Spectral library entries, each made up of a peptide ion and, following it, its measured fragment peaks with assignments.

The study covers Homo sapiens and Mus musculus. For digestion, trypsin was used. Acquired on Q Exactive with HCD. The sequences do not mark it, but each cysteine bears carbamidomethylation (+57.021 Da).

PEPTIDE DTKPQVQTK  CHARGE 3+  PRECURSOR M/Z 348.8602
• moz 700.398 intensity 104 id y6
• moz 503.273 intensity 42
• moz 475.289 intensity 36 id y4
• moz 451.229 intensity 48
• moz 414.751 intensity 35 id y7++
• moz 376.222 intensity 36 id y3
• moz 359.192 intensity 111 id y3-NH3
• moz 358.208 intensity 60 id y3-H2O
• moz 351.191 intensity 47
• moz 350.704 intensity 55 id y6++
• moz 342.189 intensity 38 id y6-NH3++
• moz 330.185 intensity 42
• moz 308.089 intensity 999
• moz 306.074 intensity 39
• moz 304.163 intensity 49
• moz 274.149 intensity 31
• moz 272.171 intensity 36
• moz 248.161 intensity 72 id y2
• moz 244.166 intensity 38
• moz 233.611 intensity 62
• moz 226.119 intensity 81
• moz 217.083 intensity 50 id b2
• moz 197.619 intensity 43
• moz 195.087 intensity 34
• moz 189.087 intensity 90 id a2
• moz 176.098 intensity 85
• moz 175.119 intensity 128
• moz 162.100 intensity 67
• moz 147.113 intensity 156 id y1
• moz 144.066 intensity 65
• moz 136.076 intensity 97
• moz 130.086 intensity 88 id y1-NH3
• moz 129.102 intensity 307 id y1-H2O
• moz 127.087 intensity 32
• moz 120.081 intensity 99
• moz 115.087 intensity 57
• moz 112.087 intensity 33
• moz 110.071 intensity 53
• moz 102.055 intensity 40
• moz 101.071 intensity 34 id imm(Q)
Reliability: 0.99

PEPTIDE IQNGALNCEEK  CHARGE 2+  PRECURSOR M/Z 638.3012
• moz 1145.493 intensity 182 id y10-NH3
• moz 1138.493 intensity 113
• moz 1034.458 intensity 999 id y9
• moz 1017.432 intensity 206 id y9-NH3
• moz 1009.452 intensity 258
• moz 920.415 intensity 357 id y8
• moz 863.393 intensity 148 id y7
• moz 792.357 intensity 364 id y6
• moz 773.399 intensity 164
• moz 699.854 intensity 134
• moz 699.359 intensity 122
• moz 679.272 intensity 410 id y5
• moz 629.314 intensity 113
• moz 572.757 intensity 319 id y10-H2O++
• moz 565.227 intensity 241 id y4
• moz 438.235 intensity 553
• moz 414.271 intensity 123
• moz 356.194 intensity 117 id b3
• moz 354.141 intensity 133
• moz 276.156 intensity 199 id y2
• moz 275.171 intensity 338
• moz 267.109 intensity 421
• moz 258.145 intensity 207 id y2-H2O
• moz 249.098 intensity 142
• moz 243.109 intensity 218 id int QN
• moz 242.150 intensity 726 id b2
• moz 239.114 intensity 234
• moz 225.123 intensity 368 id b2-NH3
• moz 218.150 intensity 115
• moz 216.098 intensity 129
• moz 208.096 intensity 116
• moz 204.135 intensity 143
• moz 201.124 intensity 129
• moz 175.119 intensity 114
• moz 147.113 intensity 435 id y1
• moz 136.076 intensity 149
• moz 131.118 intensity 535
• moz 130.086 intensity 201 id y1-NH3
• moz 129.102 intensity 433 id y1-H2O
• moz 110.071 intensity 478
Reliability: 0.99

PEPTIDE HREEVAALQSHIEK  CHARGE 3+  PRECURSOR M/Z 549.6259
• moz 961.416 intensity 239
• moz 862.341 intensity 445
• moz 854.445 intensity 595
• moz 821.401 intensity 230
• moz 793.397 intensity 517 id b7
• moz 755.365 intensity 783
• moz 754.365 intensity 334
• moz 741.389 intensity 324 id y6
• moz 722.358 intensity 274 id b6
• moz 687.378 intensity 648
• moz 651.321 intensity 229 id b5
• moz 626.322 intensity 435
• moz 625.321 intensity 227
• moz 613.333 intensity 326 id y5
• moz 574.295 intensity 901
• moz 552.249 intensity 234 id b4
• moz 446.237 intensity 387
• moz 442.248 intensity 247
• moz 397.202 intensity 754 id b7++
• moz 361.683 intensity 939 id b6++
• moz 331.209 intensity 657
• moz 326.164 intensity 500 id b5++
• moz 312.167 intensity 395
• moz 276.630 intensity 484 id b4++
• moz 260.197 intensity 240
• moz 245.099 intensity 280
• moz 244.093 intensity 999
• moz 201.123 intensity 322
• moz 187.108 intensity 418
• moz 183.113 intensity 343
• moz 175.120 intensity 521
• moz 147.113 intensity 807 id y1
• moz 136.076 intensity 564
• moz 130.086 intensity 409 id y1-NH3
• moz 130.050 intensity 224
• moz 129.102 intensity 744 id y1-H2O
• moz 120.081 intensity 555
• moz 115.050 intensity 611
• moz 110.071 intensity 662 id imm(H)
• moz 102.055 intensity 827 id imm(E)
Reliability: 0.99